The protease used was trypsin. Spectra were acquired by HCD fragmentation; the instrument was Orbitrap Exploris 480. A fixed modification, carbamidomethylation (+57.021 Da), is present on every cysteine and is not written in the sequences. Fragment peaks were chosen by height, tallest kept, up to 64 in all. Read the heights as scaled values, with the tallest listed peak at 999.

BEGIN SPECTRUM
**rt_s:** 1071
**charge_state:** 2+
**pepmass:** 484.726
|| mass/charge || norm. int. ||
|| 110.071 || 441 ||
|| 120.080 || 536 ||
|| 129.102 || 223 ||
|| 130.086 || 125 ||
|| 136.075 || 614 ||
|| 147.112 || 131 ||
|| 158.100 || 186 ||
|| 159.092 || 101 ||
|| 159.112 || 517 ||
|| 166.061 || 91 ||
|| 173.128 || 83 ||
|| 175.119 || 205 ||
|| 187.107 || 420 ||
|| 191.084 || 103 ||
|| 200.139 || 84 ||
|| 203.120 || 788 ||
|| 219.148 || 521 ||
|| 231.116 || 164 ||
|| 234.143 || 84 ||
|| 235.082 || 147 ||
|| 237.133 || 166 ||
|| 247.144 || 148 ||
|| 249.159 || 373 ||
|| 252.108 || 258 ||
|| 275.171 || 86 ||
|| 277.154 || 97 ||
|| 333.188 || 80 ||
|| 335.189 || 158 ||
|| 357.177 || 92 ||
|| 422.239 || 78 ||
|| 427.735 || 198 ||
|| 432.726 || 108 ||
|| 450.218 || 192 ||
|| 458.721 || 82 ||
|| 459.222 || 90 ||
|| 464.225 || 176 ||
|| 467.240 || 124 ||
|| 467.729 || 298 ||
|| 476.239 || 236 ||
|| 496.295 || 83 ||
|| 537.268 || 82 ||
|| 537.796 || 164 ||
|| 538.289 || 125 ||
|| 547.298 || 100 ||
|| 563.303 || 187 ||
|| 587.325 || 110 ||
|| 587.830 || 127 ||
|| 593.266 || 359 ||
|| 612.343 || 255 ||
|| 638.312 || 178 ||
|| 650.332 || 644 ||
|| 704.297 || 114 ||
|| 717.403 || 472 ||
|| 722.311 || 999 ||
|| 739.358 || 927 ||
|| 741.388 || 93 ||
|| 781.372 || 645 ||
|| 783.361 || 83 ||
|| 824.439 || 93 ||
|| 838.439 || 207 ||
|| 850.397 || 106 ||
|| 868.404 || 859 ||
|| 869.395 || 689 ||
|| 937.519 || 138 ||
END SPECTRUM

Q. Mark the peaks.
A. 175.119 = y1; 333.188 = y3; 464.225 = y4; 593.266 = y5; 722.311 = y6; 247.144 = b2; 704.297 = y6-H2O; 219.148 = a2; 120.080 = F immonium

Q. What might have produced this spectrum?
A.
* VFEEMASR (99%)

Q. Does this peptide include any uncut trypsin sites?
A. No missed cleavages.

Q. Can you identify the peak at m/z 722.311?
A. Peak at m/z 722.311, assigned y6: the last 6 residues (EEMASR), charge 1+.